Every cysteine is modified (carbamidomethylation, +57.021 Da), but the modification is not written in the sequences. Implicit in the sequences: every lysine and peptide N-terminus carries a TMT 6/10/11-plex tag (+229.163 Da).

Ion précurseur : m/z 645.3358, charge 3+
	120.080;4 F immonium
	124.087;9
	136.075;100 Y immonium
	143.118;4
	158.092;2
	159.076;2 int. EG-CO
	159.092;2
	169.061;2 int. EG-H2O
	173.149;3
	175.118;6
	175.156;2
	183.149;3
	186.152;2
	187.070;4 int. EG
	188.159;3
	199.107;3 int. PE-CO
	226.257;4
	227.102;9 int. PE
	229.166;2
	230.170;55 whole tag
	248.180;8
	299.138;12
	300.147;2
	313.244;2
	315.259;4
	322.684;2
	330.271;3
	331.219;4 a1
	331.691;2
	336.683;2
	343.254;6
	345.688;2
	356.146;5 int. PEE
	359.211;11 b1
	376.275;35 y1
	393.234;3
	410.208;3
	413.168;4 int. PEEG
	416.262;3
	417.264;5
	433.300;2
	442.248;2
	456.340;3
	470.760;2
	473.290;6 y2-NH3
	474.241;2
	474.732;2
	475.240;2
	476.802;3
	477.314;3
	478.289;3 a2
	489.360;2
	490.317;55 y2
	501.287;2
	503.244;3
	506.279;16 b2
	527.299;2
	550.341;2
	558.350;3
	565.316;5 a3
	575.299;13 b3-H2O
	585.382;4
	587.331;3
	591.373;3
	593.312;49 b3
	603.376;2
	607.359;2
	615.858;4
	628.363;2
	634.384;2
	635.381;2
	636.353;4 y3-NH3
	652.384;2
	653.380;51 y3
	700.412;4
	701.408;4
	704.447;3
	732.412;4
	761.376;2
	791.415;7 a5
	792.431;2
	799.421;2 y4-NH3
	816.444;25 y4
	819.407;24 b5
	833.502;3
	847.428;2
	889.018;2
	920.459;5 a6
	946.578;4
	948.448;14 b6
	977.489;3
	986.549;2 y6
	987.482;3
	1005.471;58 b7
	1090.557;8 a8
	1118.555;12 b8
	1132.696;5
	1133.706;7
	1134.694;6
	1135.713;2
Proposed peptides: {"EFSPEEGLYYNK": "99%"}
Formula: C84[13C]8H134N16[15N]2O27 | Calculated mass: 1932.9875 Da | Precursor error: -1.0 ppm | Backbone bonds with an ion: 10 of 11 | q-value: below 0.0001 | From protein: Erythroid differentiation-related factor 1 (EDRF1, Q3B7T1) | Protein positions: 927-938 | Protein's organism: Homo sapiens | Stretches of unproven order: P4-E5

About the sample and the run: The sample material stems from Homo sapiens. Sample conditions: strain: SaOS-2; material: osteosarcoma cells; tmt mix: MST4 overexpression and empty vector control, three replicates each. Proteolytic enzyme: trypsin. Instrument and fragmentation method: Orbitrap Fusion, HCD.